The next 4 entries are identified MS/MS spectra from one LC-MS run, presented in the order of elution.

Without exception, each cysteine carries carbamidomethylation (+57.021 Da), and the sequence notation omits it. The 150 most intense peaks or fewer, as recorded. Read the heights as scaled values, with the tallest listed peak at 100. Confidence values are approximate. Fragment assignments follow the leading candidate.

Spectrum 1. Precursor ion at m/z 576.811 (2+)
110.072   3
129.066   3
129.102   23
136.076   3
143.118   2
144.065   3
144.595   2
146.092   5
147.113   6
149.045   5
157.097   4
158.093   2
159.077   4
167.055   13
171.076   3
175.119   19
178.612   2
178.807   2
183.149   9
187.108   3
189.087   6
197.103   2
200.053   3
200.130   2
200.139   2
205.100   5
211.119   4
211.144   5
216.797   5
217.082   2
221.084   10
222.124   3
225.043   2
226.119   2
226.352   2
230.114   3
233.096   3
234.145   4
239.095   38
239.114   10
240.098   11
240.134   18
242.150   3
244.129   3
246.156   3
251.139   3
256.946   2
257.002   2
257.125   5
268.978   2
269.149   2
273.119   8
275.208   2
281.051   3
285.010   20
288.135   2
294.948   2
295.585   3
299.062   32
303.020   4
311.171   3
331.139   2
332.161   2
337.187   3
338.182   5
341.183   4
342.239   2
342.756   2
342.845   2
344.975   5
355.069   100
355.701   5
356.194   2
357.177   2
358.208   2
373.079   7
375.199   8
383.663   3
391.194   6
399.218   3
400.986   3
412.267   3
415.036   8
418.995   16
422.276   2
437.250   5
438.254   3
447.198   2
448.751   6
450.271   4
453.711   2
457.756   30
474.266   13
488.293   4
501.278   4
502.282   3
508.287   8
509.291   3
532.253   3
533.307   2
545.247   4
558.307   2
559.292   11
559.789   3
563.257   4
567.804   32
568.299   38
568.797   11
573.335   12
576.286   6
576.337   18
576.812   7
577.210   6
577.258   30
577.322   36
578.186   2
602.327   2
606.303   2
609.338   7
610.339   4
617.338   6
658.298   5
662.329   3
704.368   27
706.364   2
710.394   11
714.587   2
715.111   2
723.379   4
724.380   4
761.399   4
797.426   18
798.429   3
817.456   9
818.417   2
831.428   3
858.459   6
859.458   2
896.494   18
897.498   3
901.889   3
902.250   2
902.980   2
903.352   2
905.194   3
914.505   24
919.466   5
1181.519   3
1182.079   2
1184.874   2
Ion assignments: 175.119 = y1 +R, 375.199 = y3 +AE, 474.266 = y4 +V, 573.335 = y5 +V, 710.394 = y6 +H, 355.701 = y6^2, 797.426 = y7 +S, 399.218 = y7^2, 896.494 = y8 +V, 448.751 = y8^2, 257.125 = b2 +QQ, 356.194 = b3 +V, 158.093 = y1-17, 239.114 = b2-18, 338.182 = b3-18, 563.257 = b5-17, 662.329 = b6-17, 761.399 = b7-17, 567.804 = p-18^2, 568.299 = p-17^2, 576.812 = p^2, 110.072 = Imm-H, 568.797 = p-17^2 iso1, 798.429 = y7 iso1, 897.498 = y8 iso1
Proposed peptide: QQVSHVVAER
Assignment confidence: secure
Mods: none; Matched intensity: 23%; Protein's organism: Phaffia rhodozyma

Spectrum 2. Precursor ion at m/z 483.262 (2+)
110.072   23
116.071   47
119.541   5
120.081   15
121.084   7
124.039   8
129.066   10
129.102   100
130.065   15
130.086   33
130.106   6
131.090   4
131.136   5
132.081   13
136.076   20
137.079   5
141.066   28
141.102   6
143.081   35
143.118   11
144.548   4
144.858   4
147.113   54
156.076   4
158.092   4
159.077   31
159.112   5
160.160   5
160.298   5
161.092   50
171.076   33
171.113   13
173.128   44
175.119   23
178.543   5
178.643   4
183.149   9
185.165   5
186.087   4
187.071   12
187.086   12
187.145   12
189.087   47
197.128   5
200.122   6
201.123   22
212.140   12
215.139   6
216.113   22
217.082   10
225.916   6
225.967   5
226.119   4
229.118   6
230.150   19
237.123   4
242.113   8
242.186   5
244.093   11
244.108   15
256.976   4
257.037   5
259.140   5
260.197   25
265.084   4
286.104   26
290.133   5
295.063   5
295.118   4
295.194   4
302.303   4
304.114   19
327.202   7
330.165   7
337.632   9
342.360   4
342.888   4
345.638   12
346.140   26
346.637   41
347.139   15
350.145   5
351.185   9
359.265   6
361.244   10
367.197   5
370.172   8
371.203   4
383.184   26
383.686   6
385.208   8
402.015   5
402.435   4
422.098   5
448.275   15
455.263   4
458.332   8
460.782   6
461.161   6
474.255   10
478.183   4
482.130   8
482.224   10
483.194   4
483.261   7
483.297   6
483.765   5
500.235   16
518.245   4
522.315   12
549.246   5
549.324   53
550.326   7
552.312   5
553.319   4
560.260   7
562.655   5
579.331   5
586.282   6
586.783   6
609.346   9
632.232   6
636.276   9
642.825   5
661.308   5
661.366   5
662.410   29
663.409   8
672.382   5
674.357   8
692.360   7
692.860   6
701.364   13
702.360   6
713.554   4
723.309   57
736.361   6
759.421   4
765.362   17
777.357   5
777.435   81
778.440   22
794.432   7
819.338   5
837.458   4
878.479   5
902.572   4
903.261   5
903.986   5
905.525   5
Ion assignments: 147.113 = y1 +K, 260.197 = y2 +I, 361.244 = y3 +T, 448.275 = y4 +S, 549.324 = y5 +T, 662.410 = y6 +I, 777.435 = y7 +D, 878.479 = y8 +T, 189.087 = b2 +ST, 304.114 = b3 +D, 518.245 = b5 +IT, 129.102 = y1-18, 130.086 = y1-17, 242.186 = y2-18, 759.421 = y7-18, 171.076 = b2-18, 286.104 = b3-18, 500.235 = b5-18, 161.092 = a2, 474.255 = p-18^2, 483.261 = p^2, 290.133 = int TST, 330.165 = int TDI, 130.106 = y1-18 iso1, 131.090 = y1-17 iso1, 483.765 = p^2 iso1, 550.326 = y5 iso1, 663.409 = y6 iso1, 778.440 = y7 iso1
Proposed peptide: STDITSTIK
Assignment confidence: secure
Mods: none; Matched intensity: 37%; Protein's organism: Phaffia rhodozyma

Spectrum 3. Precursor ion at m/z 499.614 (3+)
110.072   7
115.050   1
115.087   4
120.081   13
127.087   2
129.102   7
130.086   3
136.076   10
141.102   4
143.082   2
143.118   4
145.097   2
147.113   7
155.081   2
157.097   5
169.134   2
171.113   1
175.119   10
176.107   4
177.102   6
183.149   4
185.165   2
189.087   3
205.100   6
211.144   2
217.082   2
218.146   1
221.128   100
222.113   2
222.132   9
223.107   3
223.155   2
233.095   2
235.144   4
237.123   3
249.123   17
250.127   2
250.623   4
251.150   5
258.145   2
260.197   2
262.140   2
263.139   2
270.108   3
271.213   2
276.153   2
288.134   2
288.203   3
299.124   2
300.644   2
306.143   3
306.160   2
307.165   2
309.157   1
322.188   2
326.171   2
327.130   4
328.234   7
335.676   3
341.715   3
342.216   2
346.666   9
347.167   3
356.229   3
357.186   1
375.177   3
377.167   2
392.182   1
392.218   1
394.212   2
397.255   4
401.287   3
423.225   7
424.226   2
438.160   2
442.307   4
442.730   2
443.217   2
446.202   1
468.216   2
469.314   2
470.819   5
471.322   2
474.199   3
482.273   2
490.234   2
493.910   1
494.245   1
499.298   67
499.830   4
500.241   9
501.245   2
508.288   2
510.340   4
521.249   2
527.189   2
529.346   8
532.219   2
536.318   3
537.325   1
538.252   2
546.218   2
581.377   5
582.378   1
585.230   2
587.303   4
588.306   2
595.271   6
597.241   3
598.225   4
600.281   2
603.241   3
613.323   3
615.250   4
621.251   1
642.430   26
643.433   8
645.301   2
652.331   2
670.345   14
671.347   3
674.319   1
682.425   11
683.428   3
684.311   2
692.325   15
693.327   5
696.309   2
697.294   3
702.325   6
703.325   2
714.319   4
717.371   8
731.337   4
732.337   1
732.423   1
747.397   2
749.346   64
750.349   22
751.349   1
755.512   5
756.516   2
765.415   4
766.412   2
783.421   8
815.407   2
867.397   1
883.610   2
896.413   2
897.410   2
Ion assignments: 147.113 = y1 +K, 260.197 = y2 +I, 397.255 = y3 +H, 510.340 = y4 +L, 581.377 = y5 +A, 682.425 = y6 +T, 341.715 = y6^2, 532.219 = b3 +CK[GG]E, 645.301 = b4 +I, 702.325 = b5 +G, 815.407 = b6 +I, 494.245 = b8^2 +TA, 129.102 = y1-18, 130.086 = y1-17, 684.311 = b5-18, 375.177 = a2, 110.072 = Imm-H, 342.216 = y6^2 iso1, 582.378 = y5 iso1, 683.428 = y6 iso1, 703.325 = b5 iso1
Proposed peptide: CK[GG]EIGITALHIK
Assignment confidence: probable
Mods: a diglycine remnant of ubiquitin on K2; Matched intensity: 10%; Protein's organism: Phaffia rhodozyma
Probable co-eluting peptide: TFGPGDFEK/2 at m/z 499.24, with 249.123 = b2, 276.153 = y2, 306.143 = b3, 423.225 = y3, 538.252 = y4, 595.271 = y5, 692.325 = y6, 749.346 = y7, 896.413 = y8

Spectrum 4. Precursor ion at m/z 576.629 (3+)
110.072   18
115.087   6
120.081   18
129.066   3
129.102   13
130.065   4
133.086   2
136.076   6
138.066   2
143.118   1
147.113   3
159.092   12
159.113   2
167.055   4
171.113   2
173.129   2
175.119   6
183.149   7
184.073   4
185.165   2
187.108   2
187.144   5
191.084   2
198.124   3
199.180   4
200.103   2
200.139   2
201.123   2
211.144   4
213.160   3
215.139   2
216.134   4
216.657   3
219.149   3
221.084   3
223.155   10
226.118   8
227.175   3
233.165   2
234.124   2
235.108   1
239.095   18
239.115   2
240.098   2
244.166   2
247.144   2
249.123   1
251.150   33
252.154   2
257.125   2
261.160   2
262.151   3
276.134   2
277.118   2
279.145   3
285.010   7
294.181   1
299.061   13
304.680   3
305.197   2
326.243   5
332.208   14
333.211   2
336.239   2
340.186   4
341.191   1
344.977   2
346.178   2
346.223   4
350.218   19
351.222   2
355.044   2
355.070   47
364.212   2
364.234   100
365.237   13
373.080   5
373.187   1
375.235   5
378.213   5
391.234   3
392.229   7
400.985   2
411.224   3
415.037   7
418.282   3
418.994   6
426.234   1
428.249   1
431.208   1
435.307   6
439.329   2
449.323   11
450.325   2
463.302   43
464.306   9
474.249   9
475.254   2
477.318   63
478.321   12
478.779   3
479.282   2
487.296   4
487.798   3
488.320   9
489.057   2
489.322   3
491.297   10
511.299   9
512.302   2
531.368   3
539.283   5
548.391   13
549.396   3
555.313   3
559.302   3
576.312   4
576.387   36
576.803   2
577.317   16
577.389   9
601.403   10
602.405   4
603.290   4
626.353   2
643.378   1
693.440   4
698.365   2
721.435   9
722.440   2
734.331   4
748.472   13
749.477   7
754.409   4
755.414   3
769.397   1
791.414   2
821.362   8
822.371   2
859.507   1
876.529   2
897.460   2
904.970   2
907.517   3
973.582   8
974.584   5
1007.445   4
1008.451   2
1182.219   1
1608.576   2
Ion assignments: 175.119 = y1 +R, 474.249 = y4 +PAM, 603.290 = y5 +E, 734.331 = y6 +M, 821.362 = y7 +S, 1007.445 = y8 +W, 511.299 = b5, 304.680 = b6^2 +P, 721.435 = b7 +L, 907.517 = b8 +W, 247.144 = b5-18^2, 693.440 = a7, 159.092 = Imm-W, 475.254 = y4 iso1, 512.302 = b5 iso1, 722.440 = b7 iso1, 822.371 = y7 iso1, 1008.451 = y8 iso1
Proposed peptide: TRPGVPLWSMEPAMR
Assignment confidence: probable
Mods: none; Matched intensity: 9%; Protein's organism: Phaffia rhodozyma
Probable co-eluting peptide: SKPIEAQPQFLLLSR/3 at m/z 576.33, with 216.134 = b2, 262.151 = y2, 375.235 = y3, 488.320 = y4, 555.313 = b5, 601.403 = y5, 626.353 = b6, 748.472 = y6, 754.409 = b7, 876.529 = y7, 973.582 = y8

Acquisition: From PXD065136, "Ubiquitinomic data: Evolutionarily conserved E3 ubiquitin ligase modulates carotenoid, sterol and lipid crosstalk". The sample comes from Phaffia rhodozyma. Sample details: strain: CBS 6938; genotype: wild type; material: cells; time: 12 h culture; extract: K-ε-GG ubiquitin remnant peptide enrichment. The protease here was trypsin. Which instrument and fragmentation? Q Exactive HF-X and HCD.